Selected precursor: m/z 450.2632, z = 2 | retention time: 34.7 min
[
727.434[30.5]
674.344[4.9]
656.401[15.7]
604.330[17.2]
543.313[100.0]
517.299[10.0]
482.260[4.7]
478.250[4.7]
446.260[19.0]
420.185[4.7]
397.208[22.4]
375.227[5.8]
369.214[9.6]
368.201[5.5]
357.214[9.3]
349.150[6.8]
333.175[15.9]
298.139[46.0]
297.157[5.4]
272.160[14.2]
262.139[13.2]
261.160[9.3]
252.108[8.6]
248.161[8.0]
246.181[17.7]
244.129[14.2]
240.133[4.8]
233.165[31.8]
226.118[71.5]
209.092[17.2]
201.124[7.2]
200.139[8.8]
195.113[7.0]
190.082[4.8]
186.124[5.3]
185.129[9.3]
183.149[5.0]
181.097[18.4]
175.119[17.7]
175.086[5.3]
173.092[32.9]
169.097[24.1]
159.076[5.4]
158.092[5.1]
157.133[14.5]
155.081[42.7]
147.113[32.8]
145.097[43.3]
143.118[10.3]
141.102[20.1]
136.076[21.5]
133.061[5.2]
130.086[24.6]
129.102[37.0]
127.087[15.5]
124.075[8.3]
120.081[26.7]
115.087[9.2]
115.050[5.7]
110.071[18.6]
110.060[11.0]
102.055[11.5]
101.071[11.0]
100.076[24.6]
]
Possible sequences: {"ATALPAEVK": "99%"}
Formula: C40H70N10O13 | Mass error: -0.6 ppm | Protein match: 20 kDa chaperonin, chloroplastic (D9Q98_007486, A0A9D4TLB1) | Protein's organism: Chlorella vulgaris | Termini: one end was not made by the enzyme
Explained peaks: 147.113: y1 +K; 246.181: y2 +V; 375.227: y3 +E; 446.260: y4 +A; 543.313: y5 +P; 272.160: y5++; 656.401: y6 +L; 727.434: y7 +A; 173.092: b2 +AT; 244.129: b3 +A; 357.214: b4 +L; 129.102: y1-H2O; 130.086: y1-NH3; 155.081: b2-H2O; 226.118: b3-H2O; 145.097: a2; 141.102: int PA-CO; 157.133: int AL-CO; 169.097: int PA; 185.129: int AL; 298.139: int PAE; 397.208: int PAEV; 102.055: immonium E

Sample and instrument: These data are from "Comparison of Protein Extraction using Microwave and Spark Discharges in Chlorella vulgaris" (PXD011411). Sample: Chlorella vulgaris. Sample details: material: whole cells; treatment: spark discharge; extract: pellet; time: directly processed. Protease used: trypsin. MS/MS on Q Exactive, fragmentation by HCD.